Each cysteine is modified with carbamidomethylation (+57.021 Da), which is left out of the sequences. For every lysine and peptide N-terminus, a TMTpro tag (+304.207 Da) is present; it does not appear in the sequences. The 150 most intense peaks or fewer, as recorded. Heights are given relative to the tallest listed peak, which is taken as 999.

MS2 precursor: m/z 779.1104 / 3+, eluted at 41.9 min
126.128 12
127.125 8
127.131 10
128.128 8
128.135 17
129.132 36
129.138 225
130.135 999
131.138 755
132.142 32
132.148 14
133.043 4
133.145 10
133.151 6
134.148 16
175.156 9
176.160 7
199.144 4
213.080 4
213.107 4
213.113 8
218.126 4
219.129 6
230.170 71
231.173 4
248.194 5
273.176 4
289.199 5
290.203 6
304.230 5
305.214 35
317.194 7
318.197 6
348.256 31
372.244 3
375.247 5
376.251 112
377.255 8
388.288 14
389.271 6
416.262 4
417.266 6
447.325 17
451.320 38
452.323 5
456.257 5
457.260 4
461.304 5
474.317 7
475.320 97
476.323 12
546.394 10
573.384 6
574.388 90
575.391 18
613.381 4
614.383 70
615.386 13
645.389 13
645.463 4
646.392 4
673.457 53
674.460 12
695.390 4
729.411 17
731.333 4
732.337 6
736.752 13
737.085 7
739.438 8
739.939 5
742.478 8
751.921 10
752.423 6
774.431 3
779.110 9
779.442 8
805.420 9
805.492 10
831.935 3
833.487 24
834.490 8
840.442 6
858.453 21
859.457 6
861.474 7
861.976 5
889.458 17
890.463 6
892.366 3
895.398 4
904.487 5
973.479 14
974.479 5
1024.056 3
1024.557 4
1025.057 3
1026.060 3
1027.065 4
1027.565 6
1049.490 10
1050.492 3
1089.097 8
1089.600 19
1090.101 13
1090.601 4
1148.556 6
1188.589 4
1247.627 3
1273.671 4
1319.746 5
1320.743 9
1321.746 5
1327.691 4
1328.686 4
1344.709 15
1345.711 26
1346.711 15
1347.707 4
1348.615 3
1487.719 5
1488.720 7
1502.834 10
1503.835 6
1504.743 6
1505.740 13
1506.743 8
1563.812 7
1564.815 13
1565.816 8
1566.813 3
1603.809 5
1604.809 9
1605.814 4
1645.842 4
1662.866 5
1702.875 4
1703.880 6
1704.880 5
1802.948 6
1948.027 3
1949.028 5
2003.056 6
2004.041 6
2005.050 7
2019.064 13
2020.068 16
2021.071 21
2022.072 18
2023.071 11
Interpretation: AVVVCPKDEDYK
Probability: 99%
Other contenders: -
Modified residues: only the fixed ones
Calculated monoisotopic mass: 2334.3075 Da
Precursor error: +0.8 ppm
Explained intensity: 82%
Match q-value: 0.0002
Measured neutral mass: 2334.309 Da
Residues the ladder does not order: P6-K7
Assignments:
- tag reporter, 126.128
- tag reporter, 127.125
- tag reporter, 127.131
- tag reporter, 128.128
- tag reporter, 128.135
- tag reporter, 129.132
- tag reporter, 129.138
- tag reporter, 130.135
- tag reporter, 131.138
- tag reporter, 132.142
- tag reporter, 132.148
- immonium C(cam), 133.043
- tag reporter, 133.145
- tag reporter, 133.151
- tag reporter, 134.148
- int. VV, 199.144
- tag ion, 305.214
- a1+, 348.256
- b1+, 376.251
- b1+ isotope, 377.255
- a2+, 447.325
- y1+, 451.320
- y1+ isotope, 452.323
- b2+, 475.320
- b2+ isotope, 476.323
- a3+, 546.394
- b3+, 574.388
- b3+ isotope, 575.391
- y2+, 614.383
- y2+ isotope, 615.386
- int. PKD, 645.389
- a4+, 645.463
- int. PKD isotope, 646.392
- b4+, 673.457
- b4+ isotope, 674.460
- y3+, 729.411
- b8++, 739.438
- b8++ isotope, 739.939
- y7++, 751.921
- y7++ isotope, 752.423
- int. PKDE, 774.431
- prec+++, 779.110
- prec+++ isotope, 779.442
- int. CPKD, 805.420
- a5+, 805.492
- y8++, 831.935
- b5+, 833.487
- b5+ isotope, 834.490
- y4-H2O+, 840.442
- y4+, 858.453
- y4+ isotope, 859.457
- b10++, 861.474
- b10++ isotope, 861.976
- int. PKDED, 889.458
- int. PKDED isotope, 890.463
- y5+, 973.479
- y5+ isotope, 974.479
- y7+, 1502.834
- y7+ isotope, 1503.835
- y8-NH3+, 1645.842
- y8+, 1662.866

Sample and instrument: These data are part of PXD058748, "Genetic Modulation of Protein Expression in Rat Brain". The analysed material came from Rattus norvegicus. Conditions of this sample: material: whole brain. The proteins had been digested by trypsin. The instrument in this experiment was Orbitrap Fusion; ions were fragmented by HCD.